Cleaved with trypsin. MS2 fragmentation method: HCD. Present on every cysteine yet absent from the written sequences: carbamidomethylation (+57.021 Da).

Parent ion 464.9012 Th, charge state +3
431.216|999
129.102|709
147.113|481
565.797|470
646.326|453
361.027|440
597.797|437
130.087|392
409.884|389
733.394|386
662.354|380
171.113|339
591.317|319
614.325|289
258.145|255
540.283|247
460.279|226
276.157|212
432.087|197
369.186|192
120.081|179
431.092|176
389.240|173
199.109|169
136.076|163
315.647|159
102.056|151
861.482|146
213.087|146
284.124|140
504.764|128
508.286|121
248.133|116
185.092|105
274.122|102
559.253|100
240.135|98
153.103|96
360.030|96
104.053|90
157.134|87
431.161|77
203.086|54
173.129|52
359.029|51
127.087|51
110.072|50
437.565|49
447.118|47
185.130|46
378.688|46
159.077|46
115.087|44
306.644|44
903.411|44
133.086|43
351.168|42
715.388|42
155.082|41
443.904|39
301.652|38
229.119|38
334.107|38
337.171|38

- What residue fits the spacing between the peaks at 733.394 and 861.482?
  Subtraction gives 128.088, which matches the residue mass of lysine (K) (128.095).

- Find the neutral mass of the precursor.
  First m/z − 1.00728, then × 3: 1391.682 Da.

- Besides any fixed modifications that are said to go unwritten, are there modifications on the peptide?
  Yes, it bears oxidation on M5.

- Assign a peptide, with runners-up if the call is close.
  {"TPDAM[+15.9949]KAAMALEK": "very strong, 99%"}

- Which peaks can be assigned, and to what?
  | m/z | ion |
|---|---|
| 102.06 | imm(E) |
| 104.05 | imm(M) |
| 129.10 | y1-H2O |
| 130.09 | y1-NH3 |
| 147.11 | y1 |
| 157.13 | AL-CO internal |
| 171.11 | a2 |
| 185.09 | PD-CO internal |
| 185.13 | AL internal |
| 199.11 | b2 |
| 203.09 | AM internal |
| 213.09 | PD internal |
| 258.15 | y2-H2O |
| 274.12 | AAM internal |
| 276.16 | y2 |
| 284.12 | PDA internal |
| 334.11 | DAM[+15.9949] internal |
| 389.24 | y3 |
| 431.16 | PDAM[+15.9949] internal |
| 431.22 | y12+++ |
| 460.28 | y4 |
| 504.76 | y9++ |
| 508.29 | y10-CH4SO++ |
| 540.28 | y10++ |
| 559.25 | PDAM[+15.9949]K internal |
| 565.80 | y11-CH4SO++ |
| 591.32 | y5 |
| 597.80 | y11++ |
| 614.33 | y12-CH4SO++ |
| 646.33 | y12++ |
| 662.35 | y6 |
| 715.39 | y7-H2O |
| 733.39 | y7 |
| 861.48 | y8 |